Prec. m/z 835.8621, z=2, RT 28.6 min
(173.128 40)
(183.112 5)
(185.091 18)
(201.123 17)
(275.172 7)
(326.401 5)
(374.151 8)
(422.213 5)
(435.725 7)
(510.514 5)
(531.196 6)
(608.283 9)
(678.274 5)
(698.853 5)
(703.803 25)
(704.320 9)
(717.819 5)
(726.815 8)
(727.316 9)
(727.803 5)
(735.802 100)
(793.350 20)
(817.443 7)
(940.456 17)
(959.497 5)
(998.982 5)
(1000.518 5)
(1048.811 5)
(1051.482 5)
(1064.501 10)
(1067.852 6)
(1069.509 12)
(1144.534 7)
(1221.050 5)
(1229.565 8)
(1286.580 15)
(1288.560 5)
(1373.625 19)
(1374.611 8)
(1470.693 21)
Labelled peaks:
275.172: y2
793.350: y7
735.802: y13^2+
201.123: b2
678.274: y12-H2O^2+
703.803: y13-CH4SO^2+
183.112: b2-H2O
173.128: a2
185.091: internal PS
Best hit: SLPSGC[Carbamidomethyl]EFGQADM[Oxidation]QK
ID confidence: very likely
Runners-up: n/a
PTMs: carbamidomethylation on C6 and oxidation on M13 | Precursor error: +1.2 ppm | Backbone bonds with an ion: 3 of 14 | Order not shown by the fragments: S1-L2, P3-F8, G9-M13, Q14-K15

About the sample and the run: Species sampled: Homo sapiens. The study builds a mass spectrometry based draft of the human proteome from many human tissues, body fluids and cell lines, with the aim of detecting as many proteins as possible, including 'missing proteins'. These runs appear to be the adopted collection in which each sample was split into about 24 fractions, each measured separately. Note that fragmentation was by HCD.